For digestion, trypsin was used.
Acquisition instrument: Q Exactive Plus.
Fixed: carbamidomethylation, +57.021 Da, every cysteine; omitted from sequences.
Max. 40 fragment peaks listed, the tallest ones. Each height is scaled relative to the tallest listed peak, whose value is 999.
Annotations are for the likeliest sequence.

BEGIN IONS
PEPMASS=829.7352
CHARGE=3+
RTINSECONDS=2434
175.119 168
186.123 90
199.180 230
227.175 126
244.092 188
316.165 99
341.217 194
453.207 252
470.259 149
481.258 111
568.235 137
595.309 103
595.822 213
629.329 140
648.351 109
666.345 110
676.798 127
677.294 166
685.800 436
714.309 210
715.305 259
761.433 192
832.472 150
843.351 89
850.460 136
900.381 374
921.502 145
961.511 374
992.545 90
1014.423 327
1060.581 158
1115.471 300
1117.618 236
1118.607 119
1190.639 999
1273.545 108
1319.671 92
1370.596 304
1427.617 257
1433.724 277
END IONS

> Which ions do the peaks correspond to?
y1 +R at 175.119 | y3 +YD at 453.207 | y4 +D at 568.235 | y5 +F at 715.305 | y6 +Q at 843.351 | y7 +G at 900.381 | y8 +N at 1014.423 | y9 +T at 1115.471 | y11 +GT at 1273.545 | y12 +P at 1370.596 | y12²⁺ at 685.800 | y13 +G at 1427.617 | y13²⁺ at 714.309 | b6 at 648.351 | b7 +L at 761.433 | b8 +A at 832.472 | b9 +E at 961.511 | b9²⁺ at 481.258 | b10 +V at 1060.581 | y12-H2O²⁺ at 676.798 | y12-NH3²⁺ at 677.294 | b3-NH3 at 316.165 | int(GK) at 186.123 | int(PFALAE) at 629.329

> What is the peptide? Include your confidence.
FGKPFALAEVGPGTTNGQFDYDR (0.99)

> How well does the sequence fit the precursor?
Using the theoretical m/z of 829.7362, one obtains an error of -1.2 ppm.

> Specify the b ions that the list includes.
b6, b7, b8, b9 and b10.